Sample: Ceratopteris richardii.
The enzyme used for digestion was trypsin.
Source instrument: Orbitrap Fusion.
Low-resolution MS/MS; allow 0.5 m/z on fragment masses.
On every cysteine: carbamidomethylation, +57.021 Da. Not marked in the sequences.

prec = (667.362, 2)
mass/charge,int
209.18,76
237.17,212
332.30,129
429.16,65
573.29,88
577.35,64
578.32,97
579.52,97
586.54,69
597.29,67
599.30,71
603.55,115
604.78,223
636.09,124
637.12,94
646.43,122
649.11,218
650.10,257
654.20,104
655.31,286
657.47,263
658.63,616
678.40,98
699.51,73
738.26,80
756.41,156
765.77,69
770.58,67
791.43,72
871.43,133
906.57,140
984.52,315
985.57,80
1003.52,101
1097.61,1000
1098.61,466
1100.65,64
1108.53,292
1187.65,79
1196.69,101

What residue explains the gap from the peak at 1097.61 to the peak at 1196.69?
Taking the difference yields 99.08, in agreement with valine (V), residue mass 99.07.

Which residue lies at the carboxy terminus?
It is lysine (K).

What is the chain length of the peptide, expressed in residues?
It has 11 residues.

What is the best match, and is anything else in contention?
1) HVLLDYFDIAK (confidence 0.99)

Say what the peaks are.
a2 = 209.18; b2 = 237.17; b3-H2O = 332.30; y4-NH3 = 429.16; b5 = 578.32; y10(2+) = 599.30; p-H2O(2+) = 658.63; y6 = 756.41; y7 = 871.43; y8 = 984.52; b8 = 1003.52; y9 = 1097.61; y9 13C = 1098.61; b10 = 1187.65; y10 = 1196.69

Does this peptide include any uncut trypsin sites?
No, none.

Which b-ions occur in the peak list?
b2, b5, b8 and b10.